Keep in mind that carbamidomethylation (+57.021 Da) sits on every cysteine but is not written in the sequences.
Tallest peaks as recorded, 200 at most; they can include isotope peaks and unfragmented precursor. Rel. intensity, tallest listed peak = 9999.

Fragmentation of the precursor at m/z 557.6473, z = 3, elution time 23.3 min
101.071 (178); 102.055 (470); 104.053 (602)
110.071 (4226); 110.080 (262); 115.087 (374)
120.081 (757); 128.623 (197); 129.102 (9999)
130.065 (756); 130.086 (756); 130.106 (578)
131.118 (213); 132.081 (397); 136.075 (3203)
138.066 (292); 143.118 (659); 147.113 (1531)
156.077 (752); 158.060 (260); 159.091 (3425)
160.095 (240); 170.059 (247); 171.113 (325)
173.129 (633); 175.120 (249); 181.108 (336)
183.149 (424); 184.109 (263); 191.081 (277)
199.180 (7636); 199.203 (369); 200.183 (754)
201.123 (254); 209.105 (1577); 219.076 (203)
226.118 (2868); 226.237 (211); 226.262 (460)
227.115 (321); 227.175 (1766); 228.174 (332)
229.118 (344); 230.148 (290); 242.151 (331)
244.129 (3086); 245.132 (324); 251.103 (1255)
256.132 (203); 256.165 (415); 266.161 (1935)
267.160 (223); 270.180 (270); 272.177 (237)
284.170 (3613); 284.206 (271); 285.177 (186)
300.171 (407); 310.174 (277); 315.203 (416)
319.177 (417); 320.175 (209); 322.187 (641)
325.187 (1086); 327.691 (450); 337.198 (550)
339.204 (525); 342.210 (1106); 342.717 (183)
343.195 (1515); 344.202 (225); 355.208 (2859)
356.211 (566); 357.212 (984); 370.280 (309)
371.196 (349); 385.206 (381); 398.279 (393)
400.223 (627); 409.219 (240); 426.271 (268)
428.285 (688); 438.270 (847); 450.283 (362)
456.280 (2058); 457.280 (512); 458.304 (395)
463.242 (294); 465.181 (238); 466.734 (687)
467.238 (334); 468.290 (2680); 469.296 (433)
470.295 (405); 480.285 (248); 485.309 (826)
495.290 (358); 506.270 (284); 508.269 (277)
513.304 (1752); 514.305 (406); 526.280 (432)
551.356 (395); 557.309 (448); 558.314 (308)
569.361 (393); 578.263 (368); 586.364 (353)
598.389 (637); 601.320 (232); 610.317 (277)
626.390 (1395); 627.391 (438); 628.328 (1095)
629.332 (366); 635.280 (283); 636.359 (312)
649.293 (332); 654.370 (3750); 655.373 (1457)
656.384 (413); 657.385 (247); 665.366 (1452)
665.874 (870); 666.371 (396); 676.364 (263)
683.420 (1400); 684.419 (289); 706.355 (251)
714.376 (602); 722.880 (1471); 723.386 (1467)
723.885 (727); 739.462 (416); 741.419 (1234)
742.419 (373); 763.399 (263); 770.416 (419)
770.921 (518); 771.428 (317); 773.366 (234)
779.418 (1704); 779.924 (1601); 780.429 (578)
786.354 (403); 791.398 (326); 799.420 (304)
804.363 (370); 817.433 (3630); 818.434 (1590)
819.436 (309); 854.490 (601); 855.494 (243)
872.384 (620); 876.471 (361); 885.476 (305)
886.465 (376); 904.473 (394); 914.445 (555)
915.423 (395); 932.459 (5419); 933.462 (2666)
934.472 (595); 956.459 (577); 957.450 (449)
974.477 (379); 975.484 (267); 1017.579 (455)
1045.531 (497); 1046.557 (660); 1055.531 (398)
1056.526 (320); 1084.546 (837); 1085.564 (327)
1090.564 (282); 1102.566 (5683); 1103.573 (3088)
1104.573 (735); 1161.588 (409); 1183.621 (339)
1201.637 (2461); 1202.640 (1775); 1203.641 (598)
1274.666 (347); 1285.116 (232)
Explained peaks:
110.07 imm H
129.10 y1-18
130.09 y1-17
130.11 y1-18 13C
136.08 imm Y
143.12 GI-28 internal
147.11 y1
159.09 imm W
160.10 imm W 13C
171.11 GI internal
181.11 AH-28 internal
199.18 a2
200.18 a2 13C
201.12 LD-28 internal
209.11 AH internal
227.18 b2
229.12 LD internal
244.13 DK internal
245.13 DK internal 13C
266.16 y2-18
270.18 VGI internal
272.18 WL-28 internal
284.17 y2
285.18 y2 13C
300.17 WL internal
319.18 y5-17^2
322.19 LAH internal
327.69 y5^2
337.20 y3-18
343.20 DKV internal
344.20 DKV internal 13C
355.21 y3
356.21 y3 13C
357.21 LDK internal
385.21 VGIN[+0.9840] internal
409.22 y6^2
450.28 y4-18
456.28 LDKV internal
457.28 LDKV internal 13C
466.73 y7^2
467.24 y7^2 13C
468.29 y4
469.30 y4 13C
551.36 b5-18
569.36 b5
578.26 IN[+0.9840]YW internal
598.39 a6
601.32 y10^2
626.39 b6
627.39 b6 13C
654.37 y5
655.37 y5 13C
665.37 y11^2
665.87 y11^2 13C
666.37 y11^2 13C2
714.38 y12-17^2
722.88 y12^2
723.39 y12^2 13C
723.89 y12^2 13C2
739.46 b7
770.42 y13-18^2
770.92 y13-18^2 13C
771.43 y13-18^2 13C2
779.42 y13^2
779.92 y13^2 13C
780.43 y13^2 13C2
817.43 y6
818.43 y6 13C
819.44 y6 13C2
854.49 b8
855.49 b8 13C
915.42 y7-17
932.46 y7
933.46 y7 13C
934.47 y7 13C2
1045.53 y8
1102.57 y9
1103.57 y9 13C
1104.57 y9 13C2
1201.64 y10
1202.64 y10 13C
1203.64 y10 13C2
Proposed sequence: ILDKVGIN[+0.9840]YWLAHK - 99%
PTMs: deamidation on N8 | Calculated mass: 1669.9192 Da | Precursor error: +0.5 ppm | Intensity explained: 71% | Cleavages seen: 13 of 13 | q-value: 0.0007 | Source protein: Alpha-lactalbumin (LALBA, P00711) | Location: 114-127 | Protein's organism: Bos taurus | Order not fixed by the main ion series: none

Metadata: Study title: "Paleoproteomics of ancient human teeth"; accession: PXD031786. Taxonomy: Homo sapiens. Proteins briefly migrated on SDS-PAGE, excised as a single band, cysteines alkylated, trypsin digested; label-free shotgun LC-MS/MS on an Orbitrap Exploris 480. Conditions of this sample: material: ancient tooth. The sample was digested using trypsin. Instrument used: Orbitrap Exploris 480.